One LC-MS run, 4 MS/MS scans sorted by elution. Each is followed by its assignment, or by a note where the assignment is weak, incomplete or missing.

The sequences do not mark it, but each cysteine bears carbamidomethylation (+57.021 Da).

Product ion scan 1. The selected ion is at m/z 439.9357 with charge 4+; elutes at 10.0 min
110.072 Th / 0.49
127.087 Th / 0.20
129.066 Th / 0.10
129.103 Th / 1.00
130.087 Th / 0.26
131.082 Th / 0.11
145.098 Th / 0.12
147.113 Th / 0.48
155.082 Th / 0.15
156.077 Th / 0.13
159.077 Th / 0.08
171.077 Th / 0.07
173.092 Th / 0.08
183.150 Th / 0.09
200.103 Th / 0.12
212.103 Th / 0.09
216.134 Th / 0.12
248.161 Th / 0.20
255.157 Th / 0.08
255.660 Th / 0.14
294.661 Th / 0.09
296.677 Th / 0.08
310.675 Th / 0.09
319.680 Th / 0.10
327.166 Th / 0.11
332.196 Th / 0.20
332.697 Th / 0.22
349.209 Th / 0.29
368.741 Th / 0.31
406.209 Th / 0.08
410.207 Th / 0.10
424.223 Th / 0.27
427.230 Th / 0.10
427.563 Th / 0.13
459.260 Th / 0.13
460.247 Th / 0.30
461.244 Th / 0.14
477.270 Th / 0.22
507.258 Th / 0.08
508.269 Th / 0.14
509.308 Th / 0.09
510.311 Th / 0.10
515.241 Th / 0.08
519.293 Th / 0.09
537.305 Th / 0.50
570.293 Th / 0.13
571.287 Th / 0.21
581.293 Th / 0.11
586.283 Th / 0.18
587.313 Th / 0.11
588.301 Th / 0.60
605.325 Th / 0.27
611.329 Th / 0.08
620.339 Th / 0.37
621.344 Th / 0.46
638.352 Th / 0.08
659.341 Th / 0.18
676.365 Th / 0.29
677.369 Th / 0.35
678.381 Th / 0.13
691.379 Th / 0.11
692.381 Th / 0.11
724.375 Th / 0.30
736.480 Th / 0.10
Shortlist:
- QETDDTSHQEAACHK (0.60)
Peak identities:
y1	147.113
y4	515.241
y5	586.283
y1-H2O	129.103
y1-NH3	130.087
Imm-H	110.072

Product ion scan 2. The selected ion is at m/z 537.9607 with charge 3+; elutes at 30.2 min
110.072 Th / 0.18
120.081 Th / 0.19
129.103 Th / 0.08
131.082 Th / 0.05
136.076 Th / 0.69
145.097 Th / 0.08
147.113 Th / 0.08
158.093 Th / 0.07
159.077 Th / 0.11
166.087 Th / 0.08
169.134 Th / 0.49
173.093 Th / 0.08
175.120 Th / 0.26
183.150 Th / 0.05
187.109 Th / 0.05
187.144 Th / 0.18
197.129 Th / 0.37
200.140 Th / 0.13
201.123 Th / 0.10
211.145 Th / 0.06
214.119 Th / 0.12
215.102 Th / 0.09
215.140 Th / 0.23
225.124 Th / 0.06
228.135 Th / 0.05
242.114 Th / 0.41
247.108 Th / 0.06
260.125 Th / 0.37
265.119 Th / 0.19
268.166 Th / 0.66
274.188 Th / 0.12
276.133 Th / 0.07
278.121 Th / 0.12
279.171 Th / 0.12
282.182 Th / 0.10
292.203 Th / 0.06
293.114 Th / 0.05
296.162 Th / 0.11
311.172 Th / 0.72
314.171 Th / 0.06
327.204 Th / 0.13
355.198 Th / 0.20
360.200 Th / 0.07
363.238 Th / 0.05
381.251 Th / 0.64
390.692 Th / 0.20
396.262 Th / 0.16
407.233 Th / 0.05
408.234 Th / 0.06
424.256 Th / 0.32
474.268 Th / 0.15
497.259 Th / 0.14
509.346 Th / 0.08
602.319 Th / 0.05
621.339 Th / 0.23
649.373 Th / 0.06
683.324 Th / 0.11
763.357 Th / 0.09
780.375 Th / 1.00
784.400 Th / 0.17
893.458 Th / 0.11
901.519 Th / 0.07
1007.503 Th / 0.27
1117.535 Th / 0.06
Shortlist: unknown

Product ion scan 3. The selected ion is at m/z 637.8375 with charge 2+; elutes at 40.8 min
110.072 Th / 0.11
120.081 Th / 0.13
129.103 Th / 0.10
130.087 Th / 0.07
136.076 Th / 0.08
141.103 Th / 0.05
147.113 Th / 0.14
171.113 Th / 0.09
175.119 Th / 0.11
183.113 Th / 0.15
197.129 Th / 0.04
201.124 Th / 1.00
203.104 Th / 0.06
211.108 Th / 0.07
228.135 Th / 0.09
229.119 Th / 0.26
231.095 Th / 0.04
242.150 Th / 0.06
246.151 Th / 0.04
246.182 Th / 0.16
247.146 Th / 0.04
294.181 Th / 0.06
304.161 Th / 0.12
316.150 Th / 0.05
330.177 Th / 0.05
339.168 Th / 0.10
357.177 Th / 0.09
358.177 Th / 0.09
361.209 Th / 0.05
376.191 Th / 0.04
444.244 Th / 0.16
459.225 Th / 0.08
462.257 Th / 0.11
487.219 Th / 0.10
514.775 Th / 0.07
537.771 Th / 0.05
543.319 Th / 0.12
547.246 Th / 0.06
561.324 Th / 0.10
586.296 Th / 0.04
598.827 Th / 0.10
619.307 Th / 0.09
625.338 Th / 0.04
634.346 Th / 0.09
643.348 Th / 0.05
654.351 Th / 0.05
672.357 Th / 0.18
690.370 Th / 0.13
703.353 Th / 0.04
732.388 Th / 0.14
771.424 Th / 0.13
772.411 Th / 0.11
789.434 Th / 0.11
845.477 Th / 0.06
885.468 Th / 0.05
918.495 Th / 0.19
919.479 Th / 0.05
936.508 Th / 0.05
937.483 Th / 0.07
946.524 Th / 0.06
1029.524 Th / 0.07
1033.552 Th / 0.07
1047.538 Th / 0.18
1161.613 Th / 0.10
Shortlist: no confident match

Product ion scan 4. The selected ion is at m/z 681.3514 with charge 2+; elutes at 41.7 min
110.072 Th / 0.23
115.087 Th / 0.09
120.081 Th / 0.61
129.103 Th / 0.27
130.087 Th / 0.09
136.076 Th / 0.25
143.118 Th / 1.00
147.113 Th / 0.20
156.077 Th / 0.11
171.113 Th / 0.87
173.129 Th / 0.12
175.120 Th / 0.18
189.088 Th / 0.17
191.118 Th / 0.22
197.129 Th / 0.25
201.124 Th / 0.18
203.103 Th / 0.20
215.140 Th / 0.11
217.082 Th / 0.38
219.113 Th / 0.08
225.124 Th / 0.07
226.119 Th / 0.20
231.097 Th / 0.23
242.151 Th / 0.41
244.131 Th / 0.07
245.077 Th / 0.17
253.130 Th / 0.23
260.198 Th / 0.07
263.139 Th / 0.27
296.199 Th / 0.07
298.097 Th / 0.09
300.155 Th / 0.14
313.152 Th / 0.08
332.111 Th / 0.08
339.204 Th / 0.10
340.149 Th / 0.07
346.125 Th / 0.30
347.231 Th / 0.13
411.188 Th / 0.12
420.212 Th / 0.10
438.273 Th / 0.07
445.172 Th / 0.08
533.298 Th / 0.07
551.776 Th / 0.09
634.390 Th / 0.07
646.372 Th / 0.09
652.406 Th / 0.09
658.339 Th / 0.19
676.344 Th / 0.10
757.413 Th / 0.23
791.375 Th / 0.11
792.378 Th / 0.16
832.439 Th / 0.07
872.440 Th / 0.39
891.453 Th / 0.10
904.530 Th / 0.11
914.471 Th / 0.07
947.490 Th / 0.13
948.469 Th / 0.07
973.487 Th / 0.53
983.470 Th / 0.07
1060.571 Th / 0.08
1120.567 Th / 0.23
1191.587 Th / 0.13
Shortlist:
- GLAFTDVD[-18.0106]VDSIK (0.45)
- GLAFTDVDVD[-18.0106]SIK (0.40)
Peak identities, assuming the first:
y1	147.113
y2	260.198
y3	347.231
y6	658.339
y7	757.413
y8	872.440
y9	973.487
y10	1120.567
y11	1191.587
b2	171.113
b3	242.151
y1-H2O	129.103
y1-NH3	130.087
y10-H2O^2	551.776
a2	143.118
int. SI-CO	173.129
int. TD-CO	189.088
int. AF-CO	191.118
int. SI	201.124
int. TD	217.082
int. AF	219.113
int. DVD[-18.0106]V	411.188
Imm-F	120.081

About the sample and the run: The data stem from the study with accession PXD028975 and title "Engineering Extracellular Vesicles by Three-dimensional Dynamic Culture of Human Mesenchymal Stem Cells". This one is from Homo sapiens. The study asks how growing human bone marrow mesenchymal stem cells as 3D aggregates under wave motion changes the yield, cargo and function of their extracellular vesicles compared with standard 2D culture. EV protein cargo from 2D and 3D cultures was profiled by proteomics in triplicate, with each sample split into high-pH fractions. Conditions of this sample: strain: primary bone marrow mesenchymal stem cells; material: extracellular vesicles from conditioned medium; treatment: 3D dynamic aggregate culture; medium: alpha-MEM with 10% EV-depleted fetal bovine serum; extract: PEG precipitation, S-trap digest, high pH reversed-phase fractionation. Digestion: trypsin. The peptides were measured on Q Exactive HF.